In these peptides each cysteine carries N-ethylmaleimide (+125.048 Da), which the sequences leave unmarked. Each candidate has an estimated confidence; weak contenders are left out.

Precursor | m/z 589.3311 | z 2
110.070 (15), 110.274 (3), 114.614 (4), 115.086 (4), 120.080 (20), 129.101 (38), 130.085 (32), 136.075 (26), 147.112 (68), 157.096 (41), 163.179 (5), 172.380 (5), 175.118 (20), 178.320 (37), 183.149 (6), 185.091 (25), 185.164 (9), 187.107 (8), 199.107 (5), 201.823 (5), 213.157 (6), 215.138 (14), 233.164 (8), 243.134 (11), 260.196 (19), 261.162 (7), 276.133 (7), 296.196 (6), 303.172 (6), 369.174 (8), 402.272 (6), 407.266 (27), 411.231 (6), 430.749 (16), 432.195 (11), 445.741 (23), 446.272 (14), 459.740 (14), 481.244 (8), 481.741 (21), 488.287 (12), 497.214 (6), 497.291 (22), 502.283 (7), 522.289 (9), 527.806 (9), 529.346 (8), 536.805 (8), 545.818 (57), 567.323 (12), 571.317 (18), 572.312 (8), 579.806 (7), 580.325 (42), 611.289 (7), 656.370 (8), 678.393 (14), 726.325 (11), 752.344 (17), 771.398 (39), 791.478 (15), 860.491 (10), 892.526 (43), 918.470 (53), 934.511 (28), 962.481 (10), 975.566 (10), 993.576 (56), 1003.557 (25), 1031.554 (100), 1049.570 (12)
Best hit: SPTTLRDFLK (prob. 0.99)
Calculated monoisotopic mass: 1176.6503 Da
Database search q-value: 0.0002
Observed mass: 1176.648 Da
Termini: one end was not made by the enzyme
Explained peaks:
m/z 120.080: imm. F
m/z 129.101: y1-H2O
m/z 130.085: y1-NH3
m/z 147.112: y1
m/z 157.096: a2
m/z 185.091: b2
m/z 199.107: int. PT
m/z 215.138: int. TL
m/z 233.164: int. FL-CO
m/z 260.196: y2
m/z 261.162: int. FL
m/z 369.174: b4-H2O
m/z 407.266: y3
m/z 459.740: b8++
m/z 488.287: y8-H2O++
m/z 497.291: y8++
m/z 522.289: y4
m/z 536.805: y9-H2O++
m/z 545.818: y9++
m/z 580.325: p-H2O++
m/z 656.370: b6
m/z 678.393: y5
m/z 771.398: b7
m/z 791.478: y6
m/z 892.526: y7
m/z 918.470: b8
m/z 975.566: y8-H2O
m/z 993.576: y8
m/z 1003.557: a9
m/z 1031.554: b9

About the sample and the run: Species in the dataset: Yarrowia lipolytica and Rhodotorula toruloides. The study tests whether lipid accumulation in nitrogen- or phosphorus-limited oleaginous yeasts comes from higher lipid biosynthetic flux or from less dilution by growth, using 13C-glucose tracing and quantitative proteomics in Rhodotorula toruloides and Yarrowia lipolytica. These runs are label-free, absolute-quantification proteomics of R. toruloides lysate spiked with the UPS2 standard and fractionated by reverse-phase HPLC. Sample conditions: strain: IFO0880; material: cells; method: label-free data-dependent acquisition, Orbitrap Fusion Lumos. The proteins underwent trypsin digestion. Fragment ions were generated by HCD.